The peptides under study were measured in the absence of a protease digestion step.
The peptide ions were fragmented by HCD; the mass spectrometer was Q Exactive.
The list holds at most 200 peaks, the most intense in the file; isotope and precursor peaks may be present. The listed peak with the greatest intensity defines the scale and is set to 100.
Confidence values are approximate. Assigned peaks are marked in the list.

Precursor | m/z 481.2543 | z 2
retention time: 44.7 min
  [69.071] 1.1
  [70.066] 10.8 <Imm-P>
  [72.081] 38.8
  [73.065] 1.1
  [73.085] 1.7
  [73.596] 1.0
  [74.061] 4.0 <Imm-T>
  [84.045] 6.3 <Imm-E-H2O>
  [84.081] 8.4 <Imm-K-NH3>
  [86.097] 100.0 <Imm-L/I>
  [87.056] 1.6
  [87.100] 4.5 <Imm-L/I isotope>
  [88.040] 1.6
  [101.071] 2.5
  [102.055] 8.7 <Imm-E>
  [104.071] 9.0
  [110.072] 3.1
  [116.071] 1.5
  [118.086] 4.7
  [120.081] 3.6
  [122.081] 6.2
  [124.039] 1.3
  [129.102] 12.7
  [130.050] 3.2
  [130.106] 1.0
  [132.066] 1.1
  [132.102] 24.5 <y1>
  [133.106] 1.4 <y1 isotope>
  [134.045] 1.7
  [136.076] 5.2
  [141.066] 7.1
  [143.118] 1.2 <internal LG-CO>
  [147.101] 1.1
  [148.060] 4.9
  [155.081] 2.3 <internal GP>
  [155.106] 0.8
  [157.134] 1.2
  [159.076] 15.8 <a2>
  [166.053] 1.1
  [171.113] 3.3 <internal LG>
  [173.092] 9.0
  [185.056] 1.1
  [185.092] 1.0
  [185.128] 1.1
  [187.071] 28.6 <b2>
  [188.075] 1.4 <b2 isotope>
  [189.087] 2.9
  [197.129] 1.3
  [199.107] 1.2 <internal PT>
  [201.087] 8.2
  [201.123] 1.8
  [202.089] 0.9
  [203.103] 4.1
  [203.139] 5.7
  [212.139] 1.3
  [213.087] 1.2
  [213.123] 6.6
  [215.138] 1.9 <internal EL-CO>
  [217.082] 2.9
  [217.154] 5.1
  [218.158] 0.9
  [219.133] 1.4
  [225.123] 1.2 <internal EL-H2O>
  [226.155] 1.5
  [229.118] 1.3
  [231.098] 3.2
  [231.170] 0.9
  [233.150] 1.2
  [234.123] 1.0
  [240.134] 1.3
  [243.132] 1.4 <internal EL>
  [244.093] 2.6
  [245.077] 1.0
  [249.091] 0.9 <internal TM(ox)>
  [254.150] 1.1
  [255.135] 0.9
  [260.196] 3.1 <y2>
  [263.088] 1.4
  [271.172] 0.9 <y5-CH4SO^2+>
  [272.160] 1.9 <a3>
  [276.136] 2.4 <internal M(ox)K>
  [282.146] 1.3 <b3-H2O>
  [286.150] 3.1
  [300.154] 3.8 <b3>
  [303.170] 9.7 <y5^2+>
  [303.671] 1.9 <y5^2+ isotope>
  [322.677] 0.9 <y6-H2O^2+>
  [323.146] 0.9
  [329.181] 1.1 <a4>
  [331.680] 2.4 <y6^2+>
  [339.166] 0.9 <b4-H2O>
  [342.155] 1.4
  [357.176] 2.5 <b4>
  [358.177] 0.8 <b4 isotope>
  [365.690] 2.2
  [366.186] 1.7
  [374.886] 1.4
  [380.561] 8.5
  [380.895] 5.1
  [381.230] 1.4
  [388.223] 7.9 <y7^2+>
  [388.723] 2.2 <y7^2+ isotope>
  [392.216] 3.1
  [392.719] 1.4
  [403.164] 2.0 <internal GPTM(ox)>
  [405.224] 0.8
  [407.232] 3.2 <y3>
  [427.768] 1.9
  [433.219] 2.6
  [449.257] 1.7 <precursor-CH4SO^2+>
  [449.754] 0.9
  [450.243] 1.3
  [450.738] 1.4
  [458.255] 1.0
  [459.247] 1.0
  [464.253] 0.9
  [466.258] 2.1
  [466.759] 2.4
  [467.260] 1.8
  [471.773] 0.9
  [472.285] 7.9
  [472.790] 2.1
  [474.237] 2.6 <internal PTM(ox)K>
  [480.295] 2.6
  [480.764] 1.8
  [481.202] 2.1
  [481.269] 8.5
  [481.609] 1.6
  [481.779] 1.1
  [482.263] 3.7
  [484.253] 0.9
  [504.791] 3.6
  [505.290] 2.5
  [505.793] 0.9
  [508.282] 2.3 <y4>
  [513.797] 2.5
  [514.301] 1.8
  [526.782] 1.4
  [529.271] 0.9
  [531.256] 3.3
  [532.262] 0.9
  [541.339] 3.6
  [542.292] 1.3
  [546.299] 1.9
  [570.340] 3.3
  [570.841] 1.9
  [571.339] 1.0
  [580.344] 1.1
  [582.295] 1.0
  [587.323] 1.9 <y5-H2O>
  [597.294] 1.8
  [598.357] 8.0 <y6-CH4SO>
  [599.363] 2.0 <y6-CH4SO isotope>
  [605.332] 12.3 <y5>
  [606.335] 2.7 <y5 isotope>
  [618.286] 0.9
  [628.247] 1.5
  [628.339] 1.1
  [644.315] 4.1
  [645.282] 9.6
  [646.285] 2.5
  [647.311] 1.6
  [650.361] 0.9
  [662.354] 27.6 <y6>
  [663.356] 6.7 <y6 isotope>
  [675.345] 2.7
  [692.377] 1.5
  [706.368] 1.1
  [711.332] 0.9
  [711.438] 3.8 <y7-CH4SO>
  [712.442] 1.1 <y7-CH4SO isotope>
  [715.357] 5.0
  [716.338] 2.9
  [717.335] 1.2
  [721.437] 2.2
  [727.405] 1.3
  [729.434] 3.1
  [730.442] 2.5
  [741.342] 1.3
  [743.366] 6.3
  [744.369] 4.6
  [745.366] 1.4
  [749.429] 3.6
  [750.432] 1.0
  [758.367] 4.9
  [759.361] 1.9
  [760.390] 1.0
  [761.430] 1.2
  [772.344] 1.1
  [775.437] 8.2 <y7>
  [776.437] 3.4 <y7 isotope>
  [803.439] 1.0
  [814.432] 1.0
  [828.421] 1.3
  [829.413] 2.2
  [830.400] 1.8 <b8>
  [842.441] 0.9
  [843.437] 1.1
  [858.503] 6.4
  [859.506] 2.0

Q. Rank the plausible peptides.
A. GELGPTM(ox)KL (prob. 99%)

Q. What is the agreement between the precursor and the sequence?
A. Calculation gives m/z 481.2548, hence an error of -1.0 ppm.

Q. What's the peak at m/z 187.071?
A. m/z 187.071 is labelled b2, which refers to the first 2 residues (GE), charge 1+.

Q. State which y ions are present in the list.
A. y1, y2, y3, y4, y5, y6 and y7.

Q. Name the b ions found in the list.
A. b2, b3, b4 and b8.